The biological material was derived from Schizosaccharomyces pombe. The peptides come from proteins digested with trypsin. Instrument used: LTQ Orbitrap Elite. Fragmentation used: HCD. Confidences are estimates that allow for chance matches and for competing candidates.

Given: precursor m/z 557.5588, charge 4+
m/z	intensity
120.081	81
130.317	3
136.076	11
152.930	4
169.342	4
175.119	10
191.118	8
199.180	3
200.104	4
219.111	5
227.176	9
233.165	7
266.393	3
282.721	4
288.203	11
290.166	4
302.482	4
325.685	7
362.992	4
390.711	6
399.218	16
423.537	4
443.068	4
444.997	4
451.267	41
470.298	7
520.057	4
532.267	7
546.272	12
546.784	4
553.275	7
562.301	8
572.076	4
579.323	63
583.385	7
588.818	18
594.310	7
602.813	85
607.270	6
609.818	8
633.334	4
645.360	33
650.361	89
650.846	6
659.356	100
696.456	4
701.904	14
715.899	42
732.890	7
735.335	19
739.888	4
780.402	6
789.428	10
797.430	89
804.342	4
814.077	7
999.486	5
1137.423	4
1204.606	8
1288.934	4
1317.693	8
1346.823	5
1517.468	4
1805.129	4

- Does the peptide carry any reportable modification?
  None.

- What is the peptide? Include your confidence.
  {"YDKEAQKEVLIIFAQYLR": "99%"}

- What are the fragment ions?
  imm(F) 120.081 | imm(Y) 136.076 | y1 175.119 | internal FA-CO 191.118 | internal LI-CO 199.180 | internal AQ 200.104 | internal FA 219.111 | internal LI 227.176 | y2 288.203 | y4++ 290.166 | y5++ 325.685 | y6++ 399.218 | y3 451.267 | internal KEVL 470.298 | b9++ 546.272 | y4-NH3 562.301 | y4 579.323 | b10++ 602.813 | b5 607.270 | y5-NH3 633.334 | y5 650.361 | b11-NH3++ 650.846 | b11++ 659.356 | b12++ 715.899 | b6 735.335 | y6-NH3 780.402 | b13++ 789.428 | y6 797.430 | b10 1204.606 | b11 1317.693

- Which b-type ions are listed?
  b5, b6, b9, b10, b11, b12 and b13.

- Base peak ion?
  m/z 659.356 = b11++; the first 11 residues (YDKEAQKEVLI), charge 2+.

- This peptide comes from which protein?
  Elongator complex protein 1 (elp1, O59704), residues 924 to 941.

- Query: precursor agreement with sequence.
  The m/z calculates to 557.5585, so the error is +0.6 ppm.